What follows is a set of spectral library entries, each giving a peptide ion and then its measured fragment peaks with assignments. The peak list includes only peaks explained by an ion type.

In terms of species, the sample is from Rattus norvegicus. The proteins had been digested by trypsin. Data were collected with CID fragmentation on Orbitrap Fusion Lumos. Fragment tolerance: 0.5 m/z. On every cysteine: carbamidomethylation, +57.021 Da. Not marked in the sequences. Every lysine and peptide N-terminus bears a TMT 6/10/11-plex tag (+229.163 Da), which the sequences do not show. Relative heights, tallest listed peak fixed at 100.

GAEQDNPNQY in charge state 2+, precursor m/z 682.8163
* [310.1,4] y2
* [340.1,14] b2-H2O
* [487.2,6] b3
* [504.2,18] y4-NH3
* [521.2,42] y4
* [615.3,4] b4
* [635.2,8] y5
* [674.1,77] precursor-H2O 2+
* [730.3,10] b5
* [844.5,100] b6
* [1055.5,12] b8
ID confidence: 99%